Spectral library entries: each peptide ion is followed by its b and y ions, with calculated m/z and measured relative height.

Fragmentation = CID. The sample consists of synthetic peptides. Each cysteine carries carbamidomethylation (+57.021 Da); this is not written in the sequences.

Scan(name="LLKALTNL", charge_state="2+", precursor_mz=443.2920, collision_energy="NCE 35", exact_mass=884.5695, mz=[132.102, 227.175, 246.145, 320.723, 330.208, 347.193, 355.270, 377.745, 386.750, 426.307, 460.277, 531.314, 539.392, 640.439, 659.409, 754.482, 772.493], intensity=[110, 340, 90, 30, 70, 250, 80, 520, 120, 230, 30, 90, 270, 380, 1000, 500, 120], annotation=["y1", "b2", "y2", "b6++", "y6++", "y3", "b3", "b7++", "y7++", "b4", "y4", "y5", "b5", "b6", "y6", "b7", "y7"])

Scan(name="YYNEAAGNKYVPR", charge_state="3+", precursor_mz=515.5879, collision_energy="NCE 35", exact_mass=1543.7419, mz=[175.119, 272.172, 327.134, 371.240, 417.235, 441.177, 452.754, 488.272, 506.230, 534.303, 552.793, 570.219, 587.762, 609.815, 637.296, 641.257, 685.822, 691.347], intensity=[10, 40, 110, 20, 40, 20, 40, 140, 80, 40, 170, 20, 20, 1000, 10, 20, 20, 180], annotation=["y1", "y2", "b2", "y3", "y7++", "b3", "y8++", "y9++", "b9++", "y4", "y10++", "b4", "b10++", "y11++", "b11++", "b5", "b12++", "y12++"])

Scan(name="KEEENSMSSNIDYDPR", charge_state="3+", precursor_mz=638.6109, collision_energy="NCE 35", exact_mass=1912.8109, mz=[272.172, 387.199, 389.690, 424.676, 446.712, 468.192, 490.228, 511.708, 516.230, 533.744, 550.262, 568.730, 599.264, 625.272, 630.273, 665.289, 682.785, 699.801, 717.305, 764.323, 778.373, 821.831, 848.345, 892.416, 893.365, 935.378, 979.448, 1022.410, 1066.480, 1136.452], intensity=[690, 90, 40, 20, 30, 30, 40, 20, 50, 50, 250, 190, 20, 1000, 190, 980, 250, 30, 70, 150, 160, 940, 130, 40, 30, 60, 20, 30, 40, 80], annotation=["y2", "y3", "y6++", "b7++", "y7++", "b8++", "y8++", "b9++", "b4", "y9++", "y4", "b10++", "y10++", "b11++", "b5", "y5", "b12++", "y12++", "b6", "y13++", "y6", "b14++", "b7", "y7", "y15++", "b8", "y8", "b9", "y9", "b10"])

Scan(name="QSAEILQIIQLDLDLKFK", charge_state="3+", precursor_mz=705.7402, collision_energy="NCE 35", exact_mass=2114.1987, mz=[294.181, 382.239, 422.276, 439.753, 496.295, 535.360, 560.324, 616.866, 642.346, 650.387, 673.408, 737.437, 763.471, 793.979, 850.521, 878.498, 915.043, 950.561, 985.054, 991.582, 994.077, 1119.641, 1232.725], intensity=[30, 60, 20, 20, 40, 60, 20, 110, 20, 40, 120, 310, 50, 1000, 550, 100, 130, 250, 40, 70, 30, 70, 20], annotation=["y2", "y6++", "y3", "y7++", "y8++", "y4", "y9++", "y10++", "b6", "y5", "y11++", "y12++", "y6", "y13++", "y14++", "y7", "y15++", "y16++", "b17++", "y8", "y17++", "y9", "y10"])

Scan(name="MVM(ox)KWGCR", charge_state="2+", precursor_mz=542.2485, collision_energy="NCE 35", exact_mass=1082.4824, mz=[175.119, 231.116, 335.150, 353.676, 375.177, 378.152, 392.171, 427.194, 455.193, 476.728, 506.247, 578.250, 692.326, 706.345, 749.347, 853.381, 909.378, 952.449], intensity=[82, 82, 41, 20, 41, 184, 388, 796, 122, 286, 326, 1000, 143, 367, 61, 265, 82, 20], annotation=["y1", "b2", "y2", "y5++", "b6++", "b3", "y3", "y6++", "b7++", "y7++", "b4", "y4", "b5", "y5", "b6", "y6", "b7", "y7"])